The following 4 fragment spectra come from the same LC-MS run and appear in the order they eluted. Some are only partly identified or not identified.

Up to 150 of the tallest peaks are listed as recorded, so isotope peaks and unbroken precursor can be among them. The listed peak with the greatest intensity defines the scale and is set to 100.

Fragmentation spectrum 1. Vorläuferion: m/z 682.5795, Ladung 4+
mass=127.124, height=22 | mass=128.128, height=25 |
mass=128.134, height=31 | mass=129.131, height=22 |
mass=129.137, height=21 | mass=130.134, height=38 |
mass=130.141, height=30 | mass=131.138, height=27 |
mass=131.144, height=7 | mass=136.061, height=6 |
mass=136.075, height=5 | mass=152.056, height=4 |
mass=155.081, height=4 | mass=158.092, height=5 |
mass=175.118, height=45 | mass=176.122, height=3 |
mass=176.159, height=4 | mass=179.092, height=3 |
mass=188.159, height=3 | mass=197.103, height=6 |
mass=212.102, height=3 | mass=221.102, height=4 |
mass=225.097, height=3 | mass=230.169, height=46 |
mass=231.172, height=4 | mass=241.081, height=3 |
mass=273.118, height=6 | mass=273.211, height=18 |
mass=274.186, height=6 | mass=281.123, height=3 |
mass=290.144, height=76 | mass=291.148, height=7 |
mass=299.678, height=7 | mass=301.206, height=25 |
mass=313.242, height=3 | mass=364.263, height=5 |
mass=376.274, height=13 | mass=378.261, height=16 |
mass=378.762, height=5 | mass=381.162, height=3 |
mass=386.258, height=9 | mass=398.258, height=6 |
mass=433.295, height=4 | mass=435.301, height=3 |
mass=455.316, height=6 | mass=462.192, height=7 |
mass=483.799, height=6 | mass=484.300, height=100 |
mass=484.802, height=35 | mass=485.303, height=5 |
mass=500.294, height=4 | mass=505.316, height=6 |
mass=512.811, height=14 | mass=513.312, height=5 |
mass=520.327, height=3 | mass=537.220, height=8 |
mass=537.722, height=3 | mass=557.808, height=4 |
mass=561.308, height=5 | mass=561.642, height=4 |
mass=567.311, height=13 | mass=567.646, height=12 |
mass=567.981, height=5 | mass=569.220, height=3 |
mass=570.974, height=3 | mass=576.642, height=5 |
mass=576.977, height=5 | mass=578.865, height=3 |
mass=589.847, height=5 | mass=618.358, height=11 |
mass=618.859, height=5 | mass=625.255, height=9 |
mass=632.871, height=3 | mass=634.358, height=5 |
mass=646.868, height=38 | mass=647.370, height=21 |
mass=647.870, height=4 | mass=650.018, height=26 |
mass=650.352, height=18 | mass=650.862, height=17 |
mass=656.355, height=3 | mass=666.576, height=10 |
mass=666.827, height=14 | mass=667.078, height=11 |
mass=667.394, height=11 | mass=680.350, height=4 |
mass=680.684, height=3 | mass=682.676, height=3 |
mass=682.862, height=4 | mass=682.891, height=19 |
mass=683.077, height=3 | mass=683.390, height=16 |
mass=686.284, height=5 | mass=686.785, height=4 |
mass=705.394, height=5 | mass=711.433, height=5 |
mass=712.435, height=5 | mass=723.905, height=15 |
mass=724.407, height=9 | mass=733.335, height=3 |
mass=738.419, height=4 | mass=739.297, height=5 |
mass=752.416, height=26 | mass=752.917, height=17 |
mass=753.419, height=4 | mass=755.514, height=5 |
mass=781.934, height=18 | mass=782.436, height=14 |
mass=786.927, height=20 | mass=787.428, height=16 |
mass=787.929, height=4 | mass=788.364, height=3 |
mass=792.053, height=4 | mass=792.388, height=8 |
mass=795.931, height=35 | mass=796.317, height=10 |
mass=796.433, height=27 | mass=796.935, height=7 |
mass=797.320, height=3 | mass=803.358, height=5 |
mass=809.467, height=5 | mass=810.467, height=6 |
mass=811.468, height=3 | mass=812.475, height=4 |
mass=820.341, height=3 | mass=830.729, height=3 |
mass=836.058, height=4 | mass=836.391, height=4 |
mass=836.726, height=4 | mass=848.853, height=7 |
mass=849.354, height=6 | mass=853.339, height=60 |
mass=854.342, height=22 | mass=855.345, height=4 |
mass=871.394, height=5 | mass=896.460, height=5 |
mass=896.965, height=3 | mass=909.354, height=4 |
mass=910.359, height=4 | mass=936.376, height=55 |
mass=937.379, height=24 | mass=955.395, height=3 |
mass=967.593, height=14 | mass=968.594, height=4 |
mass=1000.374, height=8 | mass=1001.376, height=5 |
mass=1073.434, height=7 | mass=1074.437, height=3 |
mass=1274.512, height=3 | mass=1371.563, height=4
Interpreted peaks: 175.118 is y1 +R; 290.144 is y2 +D; 462.192 is y4 +GD; 625.255 is y5 +Y; 739.297 is y6 +N; 796.317 is y7 +G; 853.339 is y8 +G; 1000.374 is y9 +M[+15.9949]; 569.220 is y10 2+ +H; 301.206 is b1 +[+229.1629]-A; 398.258 is b2 +P; 755.514 is b3 +K[+229.1629]; 378.261 is b3 2+; 967.593 is b5 +PD; 484.300 is b5 2+; 512.811 is b6 2+ +G; 589.847 is b8 2+ +PG; 618.358 is b9 2+ +G; 646.868 is b10 2+ +G; 723.905 is b12 2+ +PG; 752.416 is b13 2+ +G; 795.931 is b14 2+ +S; 576.642 is b15 3+ +H; 158.092 is y1-NH3; 273.118 is y2-NH3; 936.376 is y9-CH4SO; 1073.434 is y10-CH4SO; 537.220 is y10-CH4SO 2+; 1274.512 is y13-CH4SO; 1371.563 is y14-CH4SO; 786.927 is b14-H2O 2+; 273.211 is a1; 666.576 is parent-CH4SO 4+; 155.081 is GP internal; 197.103 is SH-CO internal; 212.102 is GPG internal; 225.097 is SH internal; 455.316 is PK[+229.1629] internal; 667.394 is PK[+229.1629]PD internal; 136.075 is imm(Y); 230.169 is intact tag; 127.124 is reporter ion; 128.128 is reporter ion; 128.134 is reporter ion; 129.131 is reporter ion; 129.137 is reporter ion; 130.134 is reporter ion; 130.141 is reporter ion; 131.138 is reporter ion; 131.144 is reporter ion; 176.122 is y1 13C; 231.172 is intact tag 13C; 291.148 is y2 13C; 378.762 is b3 2+ 13C; 484.802 is b5 2+ 13C; 485.303 is b5 2+ 13C2; 513.312 is b6 2+ 13C; 537.722 is y10-CH4SO 2+ 13C; 576.977 is b15 3+ 13C; 618.859 is b9 2+ 13C; 647.370 is b10 2+ 13C; 647.870 is b10 2+ 13C2; 666.827 is parent-CH4SO 4+ 13C; 667.078 is parent-CH4SO 4+ 13C2; 724.407 is b12 2+ 13C; 752.917 is b13 2+ 13C; 753.419 is b13 2+ 13C2; 787.428 is b14-H2O 2+ 13C; 787.929 is b14-H2O 2+ 13C2; 796.433 is b14 2+ 13C; 796.935 is b14 2+ 13C2; 797.320 is y7 13C; 854.342 is y8 13C; 855.345 is y8 13C2; 937.379 is y9-CH4SO 13C; 968.594 is b5 13C; 1001.376 is y9 13C; 1074.437 is y10-CH4SO 13C
Peptide: [+229.1629]-APK[+229.1629]PDGPGGGPGGSHM[+15.9949]GGNYGDDR 0.99

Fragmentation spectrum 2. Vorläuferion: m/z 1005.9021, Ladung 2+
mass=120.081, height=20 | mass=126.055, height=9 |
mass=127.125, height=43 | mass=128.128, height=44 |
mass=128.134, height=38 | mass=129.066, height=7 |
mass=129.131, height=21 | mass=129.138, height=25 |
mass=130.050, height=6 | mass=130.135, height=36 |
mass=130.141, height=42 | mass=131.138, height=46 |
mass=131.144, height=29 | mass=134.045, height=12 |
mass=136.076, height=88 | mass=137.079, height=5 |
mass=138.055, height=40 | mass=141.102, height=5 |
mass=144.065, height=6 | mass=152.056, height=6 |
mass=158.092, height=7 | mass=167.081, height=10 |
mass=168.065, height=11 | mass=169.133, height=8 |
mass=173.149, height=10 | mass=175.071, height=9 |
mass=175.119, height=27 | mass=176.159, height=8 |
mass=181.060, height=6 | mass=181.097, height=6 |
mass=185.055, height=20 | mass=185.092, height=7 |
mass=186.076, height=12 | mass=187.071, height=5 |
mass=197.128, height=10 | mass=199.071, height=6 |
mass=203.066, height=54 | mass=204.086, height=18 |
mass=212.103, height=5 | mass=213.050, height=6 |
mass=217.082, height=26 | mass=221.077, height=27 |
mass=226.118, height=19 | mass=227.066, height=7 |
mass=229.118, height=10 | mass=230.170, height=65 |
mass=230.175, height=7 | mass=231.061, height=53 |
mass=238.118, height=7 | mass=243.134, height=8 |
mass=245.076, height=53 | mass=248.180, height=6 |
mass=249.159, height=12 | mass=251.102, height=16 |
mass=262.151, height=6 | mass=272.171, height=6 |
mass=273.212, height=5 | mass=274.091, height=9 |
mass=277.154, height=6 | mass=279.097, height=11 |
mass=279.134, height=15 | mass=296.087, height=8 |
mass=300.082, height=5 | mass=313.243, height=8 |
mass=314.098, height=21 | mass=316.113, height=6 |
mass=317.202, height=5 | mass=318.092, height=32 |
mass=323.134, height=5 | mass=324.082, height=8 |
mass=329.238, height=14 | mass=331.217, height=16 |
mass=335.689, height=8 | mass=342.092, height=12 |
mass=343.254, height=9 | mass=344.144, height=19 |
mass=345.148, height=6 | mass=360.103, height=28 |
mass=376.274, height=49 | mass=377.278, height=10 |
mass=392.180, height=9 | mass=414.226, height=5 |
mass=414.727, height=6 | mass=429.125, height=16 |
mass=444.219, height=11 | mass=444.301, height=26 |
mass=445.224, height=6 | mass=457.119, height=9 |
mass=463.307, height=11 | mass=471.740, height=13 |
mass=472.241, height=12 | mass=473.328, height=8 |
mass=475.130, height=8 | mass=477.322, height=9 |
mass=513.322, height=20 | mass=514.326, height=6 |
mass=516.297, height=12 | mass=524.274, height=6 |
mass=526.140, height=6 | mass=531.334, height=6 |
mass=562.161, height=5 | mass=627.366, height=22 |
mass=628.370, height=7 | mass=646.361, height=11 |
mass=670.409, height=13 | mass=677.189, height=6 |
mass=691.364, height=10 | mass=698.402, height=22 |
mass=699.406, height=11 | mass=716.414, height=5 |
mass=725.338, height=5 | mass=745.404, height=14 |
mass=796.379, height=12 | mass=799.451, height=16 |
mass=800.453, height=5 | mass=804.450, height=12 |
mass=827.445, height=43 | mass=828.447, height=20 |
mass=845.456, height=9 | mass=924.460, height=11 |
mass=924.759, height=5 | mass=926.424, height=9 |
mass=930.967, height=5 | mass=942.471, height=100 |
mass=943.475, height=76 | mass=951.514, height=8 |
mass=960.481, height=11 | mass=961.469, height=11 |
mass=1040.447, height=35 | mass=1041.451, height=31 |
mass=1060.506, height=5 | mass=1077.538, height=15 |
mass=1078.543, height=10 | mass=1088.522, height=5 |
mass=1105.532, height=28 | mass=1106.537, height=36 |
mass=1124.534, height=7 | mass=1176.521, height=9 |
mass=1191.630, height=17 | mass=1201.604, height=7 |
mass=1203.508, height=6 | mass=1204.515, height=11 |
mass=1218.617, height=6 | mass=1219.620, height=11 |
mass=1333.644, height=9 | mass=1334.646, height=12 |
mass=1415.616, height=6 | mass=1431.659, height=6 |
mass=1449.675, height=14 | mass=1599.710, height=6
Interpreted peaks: 134.045 is y1 +D; 221.077 is y2 +S; 331.217 is b1 +[+229.1629]-T; 444.301 is b2 +L; 725.338 is b4 +S[+79.9663]N; 796.379 is b5 +A; 1040.447 is b7 +ED; 1203.508 is b8 +Y; 203.066 is y2-H2O; 318.092 is y3-H2O; 562.161 is y5-H2O; 677.189 is y6-H2O; 513.322 is b3-H3PO4; 627.366 is b4-H3PO4; 698.402 is b5-H3PO4; 827.445 is b6-H3PO4; 942.471 is b7-H3PO4; 1105.532 is b8-H3PO4; 1218.617 is b9-H3PO4; 1333.644 is b10-H3PO4; 316.113 is AED internal; 342.092 is DDE-H2O internal; 344.144 is LDD internal; 360.103 is DDE internal; 392.180 is DYL internal; 475.130 is DDED internal; 136.076 is imm(Y); 230.170 is intact tag; 127.125 is reporter ion; 128.128 is reporter ion; 128.134 is reporter ion; 129.131 is reporter ion; 129.138 is reporter ion; 130.135 is reporter ion; 130.141 is reporter ion; 131.138 is reporter ion; 131.144 is reporter ion; 137.079 is imm(Y) 13C; 345.148 is LDD internal 13C; 514.326 is b3-H3PO4 13C; 628.370 is b4-H3PO4 13C; 699.406 is b5-H3PO4 13C; 828.447 is b6-H3PO4 13C; 943.475 is b7-H3PO4 13C; 1041.451 is b7 13C; 1106.537 is b8-H3PO4 13C; 1334.646 is b10-H3PO4 13C
Peptide: [+229.1629]-TLS[+79.9663]NAEDYLDDEDSD 0.99

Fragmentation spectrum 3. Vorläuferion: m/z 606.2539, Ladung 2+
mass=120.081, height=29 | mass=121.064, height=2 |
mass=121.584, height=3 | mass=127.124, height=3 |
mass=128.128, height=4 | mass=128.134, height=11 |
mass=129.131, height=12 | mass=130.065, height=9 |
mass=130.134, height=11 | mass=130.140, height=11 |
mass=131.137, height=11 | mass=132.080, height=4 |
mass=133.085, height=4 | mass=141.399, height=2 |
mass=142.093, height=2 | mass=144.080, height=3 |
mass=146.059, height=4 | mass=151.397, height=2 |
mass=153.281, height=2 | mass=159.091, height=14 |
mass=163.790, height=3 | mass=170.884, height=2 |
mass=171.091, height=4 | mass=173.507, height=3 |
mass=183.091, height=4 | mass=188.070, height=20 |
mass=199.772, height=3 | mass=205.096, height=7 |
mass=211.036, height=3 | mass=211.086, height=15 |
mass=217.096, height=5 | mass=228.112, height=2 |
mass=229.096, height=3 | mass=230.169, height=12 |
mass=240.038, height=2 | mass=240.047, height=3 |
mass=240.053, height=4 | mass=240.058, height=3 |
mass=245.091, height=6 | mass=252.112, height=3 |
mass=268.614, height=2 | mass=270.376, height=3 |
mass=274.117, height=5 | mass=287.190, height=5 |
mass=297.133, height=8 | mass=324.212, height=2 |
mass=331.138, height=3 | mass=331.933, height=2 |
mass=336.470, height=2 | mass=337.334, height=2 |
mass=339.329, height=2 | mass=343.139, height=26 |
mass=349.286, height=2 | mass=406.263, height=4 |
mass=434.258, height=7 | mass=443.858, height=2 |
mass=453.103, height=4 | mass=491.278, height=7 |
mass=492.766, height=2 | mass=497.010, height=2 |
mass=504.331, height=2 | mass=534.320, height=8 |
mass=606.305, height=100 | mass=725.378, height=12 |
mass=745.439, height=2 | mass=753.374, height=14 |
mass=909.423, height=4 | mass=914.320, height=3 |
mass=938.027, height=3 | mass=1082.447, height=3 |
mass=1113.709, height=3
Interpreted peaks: 205.096 is y1 +W; 287.190 is b1 +[+229.1629]-G; 434.258 is b2 +F; 491.278 is b3 +G; 753.374 is b5 +DF; 274.117 is y2-H3PO4; 909.423 is b7-H3PO4; 406.263 is a2; 725.378 is a5; 120.081 is imm(F); 159.091 is imm(W); 230.169 is intact tag; 127.124 is reporter ion; 128.128 is reporter ion; 128.134 is reporter ion; 129.131 is reporter ion; 130.134 is reporter ion; 130.140 is reporter ion; 131.137 is reporter ion
Peptide: [+229.1629]-GFGDFSS[+79.9663]W 0.85; alternatively [+229.1629]-GFGDFS[+79.9663]SW 0.10
The fragments leave the site open.

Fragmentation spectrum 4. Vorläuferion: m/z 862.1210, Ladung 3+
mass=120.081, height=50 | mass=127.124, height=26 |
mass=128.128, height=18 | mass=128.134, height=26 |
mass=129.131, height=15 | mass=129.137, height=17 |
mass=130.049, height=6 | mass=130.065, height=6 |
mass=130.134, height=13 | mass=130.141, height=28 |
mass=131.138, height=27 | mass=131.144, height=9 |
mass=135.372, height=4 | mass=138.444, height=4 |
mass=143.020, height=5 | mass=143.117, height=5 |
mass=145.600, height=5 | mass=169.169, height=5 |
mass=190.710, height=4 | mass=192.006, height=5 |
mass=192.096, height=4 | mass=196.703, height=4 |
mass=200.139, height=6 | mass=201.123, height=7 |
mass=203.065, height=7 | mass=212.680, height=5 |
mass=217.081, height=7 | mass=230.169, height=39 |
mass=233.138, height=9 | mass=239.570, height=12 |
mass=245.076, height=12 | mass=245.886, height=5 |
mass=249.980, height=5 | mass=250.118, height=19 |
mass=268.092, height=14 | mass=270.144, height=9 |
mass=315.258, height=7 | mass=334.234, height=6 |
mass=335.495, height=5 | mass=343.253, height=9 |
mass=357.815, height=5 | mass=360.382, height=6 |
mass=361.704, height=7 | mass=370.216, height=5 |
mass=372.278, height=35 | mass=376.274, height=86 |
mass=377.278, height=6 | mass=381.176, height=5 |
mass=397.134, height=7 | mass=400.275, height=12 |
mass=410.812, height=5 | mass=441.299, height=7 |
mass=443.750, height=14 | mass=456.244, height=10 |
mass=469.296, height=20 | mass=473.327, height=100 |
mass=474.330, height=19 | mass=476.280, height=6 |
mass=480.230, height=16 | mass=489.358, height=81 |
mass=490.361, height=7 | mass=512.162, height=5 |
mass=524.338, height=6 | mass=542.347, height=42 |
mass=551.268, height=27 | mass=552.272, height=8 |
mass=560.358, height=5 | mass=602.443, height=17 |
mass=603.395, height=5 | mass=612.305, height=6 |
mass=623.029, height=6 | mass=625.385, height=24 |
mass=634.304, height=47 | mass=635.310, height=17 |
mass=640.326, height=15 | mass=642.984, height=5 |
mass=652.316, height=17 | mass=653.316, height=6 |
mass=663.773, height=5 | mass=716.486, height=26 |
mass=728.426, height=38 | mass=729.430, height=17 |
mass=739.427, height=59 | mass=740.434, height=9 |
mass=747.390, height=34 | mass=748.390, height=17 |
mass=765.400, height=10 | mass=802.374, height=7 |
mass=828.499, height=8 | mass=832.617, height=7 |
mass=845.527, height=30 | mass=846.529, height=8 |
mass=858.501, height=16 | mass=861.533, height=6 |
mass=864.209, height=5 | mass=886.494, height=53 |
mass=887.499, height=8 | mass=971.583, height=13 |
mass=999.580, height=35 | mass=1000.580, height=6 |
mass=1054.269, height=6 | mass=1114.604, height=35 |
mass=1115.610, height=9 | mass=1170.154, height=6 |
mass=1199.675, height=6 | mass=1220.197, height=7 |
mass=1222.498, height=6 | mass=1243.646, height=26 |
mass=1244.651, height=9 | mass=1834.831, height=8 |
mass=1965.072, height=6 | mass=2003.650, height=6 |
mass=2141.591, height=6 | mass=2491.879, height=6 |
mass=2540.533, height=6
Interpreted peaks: 376.274 is y1 +K[+229.1629]; 489.358 is y2 +L; 602.443 is y3 +L; 716.486 is y4 +N; 845.527 is y5 +E; 343.253 is b1 +[+229.1629]-L; 400.275 is b2 +G; 625.385 is b4 +PQ; 739.427 is b5 +N; 886.494 is b6 +F; 999.580 is b7 +I; 1114.604 is b8 +D; 1243.646 is b9 +E; 828.499 is y5-NH3; 612.305 is y8-NH3 2+; 315.258 is a1; 372.278 is a2; 858.501 is a6; 971.583 is a7; 217.081 is DE-CO internal; 245.076 is DE internal; 120.081 is imm(F); 230.169 is intact tag; 127.124 is reporter ion; 128.128 is reporter ion; 128.134 is reporter ion; 129.131 is reporter ion; 129.137 is reporter ion; 130.134 is reporter ion; 130.141 is reporter ion; 131.138 is reporter ion; 131.144 is reporter ion; 377.278 is y1 13C; 490.361 is y2 13C; 740.434 is b5 13C; 846.529 is y5 13C; 887.499 is b6 13C; 1000.580 is b7 13C; 1115.610 is b8 13C; 1244.651 is b9 13C
Peptide: [+229.1629]-LGPQNFIDETS[+79.9663]DIENLLK[+229.1629] 0.70; alternatively [+229.1629]-LGPQNFIDET[+79.9663]SDIENLLK[+229.1629] 0.20
The fragments leave the site open.

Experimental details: The sample was sourced from Homo sapiens. SP3 cleanup, LysC/trypsin digestion, TMT-11plex labelling with pervanadate-treated pTyr booster channel; SH2-superbinder pTyr enrichment then Ti4+-IMAC pSer/pThr enrichment; high-pH reversed-phase fractionation; nanoLC C18 on a Q Exactive Plus in DDA mode. The sample: material: cells; medium: IMDM with GlutaMAX and 10% fetal bovine serum; extract: pSer/pThr phosphopeptides (Ti4+-IMAC). For digestion, trypsin was used. Which instrument and fragmentation? Q Exactive Plus and HCD.